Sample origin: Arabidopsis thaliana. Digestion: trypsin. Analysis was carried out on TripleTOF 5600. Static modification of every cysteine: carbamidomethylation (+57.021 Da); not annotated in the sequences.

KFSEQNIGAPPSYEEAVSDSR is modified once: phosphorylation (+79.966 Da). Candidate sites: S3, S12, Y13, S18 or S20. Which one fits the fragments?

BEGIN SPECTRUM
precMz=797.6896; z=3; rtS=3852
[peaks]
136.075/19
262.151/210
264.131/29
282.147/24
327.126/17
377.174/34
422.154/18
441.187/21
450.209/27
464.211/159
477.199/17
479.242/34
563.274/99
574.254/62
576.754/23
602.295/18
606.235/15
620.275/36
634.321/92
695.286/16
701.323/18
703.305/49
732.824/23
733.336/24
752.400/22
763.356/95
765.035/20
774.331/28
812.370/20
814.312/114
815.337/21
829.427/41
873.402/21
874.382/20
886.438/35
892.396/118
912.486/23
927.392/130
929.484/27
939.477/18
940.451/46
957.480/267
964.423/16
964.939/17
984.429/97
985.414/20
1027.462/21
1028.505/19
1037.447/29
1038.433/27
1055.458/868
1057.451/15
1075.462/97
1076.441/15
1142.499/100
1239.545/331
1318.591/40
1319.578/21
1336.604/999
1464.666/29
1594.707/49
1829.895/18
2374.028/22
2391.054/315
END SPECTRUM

Evidence: b6 at 814.312, b7 at 927.392 and y11 at 1239.545. Fits S3. Does not fit S12. The observation of b9 at 1055.458, y11 at 1239.545 and b12 at 1336.604 is consistent with S3 and inconsistent with Y13. Take b9 at 1055.458, y11 at 1239.545 and b12 at 1336.604: this evidence fits S3 and not S18. The modification is on S3: KFS[+79.9663]EQNIGAPPSYEEAVSDSR.

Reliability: high
Fragment matches: 262.151 [y2], 377.174 [y3], 464.211 [y4], 563.274 [y5], 282.147 [y5^2+], 634.321 [y6], 763.356 [y7], 892.396 [y8], 1142.499 [y10], 1239.545 [y11], 620.275 [y11^2+], 1464.666 [y14], 732.824 [y14^2+], 814.312 [b6], 927.392 [b7], 984.429 [b8], 1055.458 [b9], 576.754 [b10^2+], 1336.604 [b12], 964.423 [b17^2+], 874.382 [y8-18], 602.295 [b5-98], 829.427 [b7-98], 886.438 [b8-98], 957.480 [b9-98], 1037.447 [b9-18], 1038.433 [b9-17], 479.242 [b9-98^2+], 1318.591 [b12-18], 1319.578 [b12-17], 1829.895 [b17-98], 1027.462 [a9], 765.035 [precursor-98^3+], 2391.054 [precursor], 422.154 [YEE internal], 477.199 [PSYE internal], 574.254 [PPSYE internal], 606.235 [PSYEE internal], 136.075 [imm Y]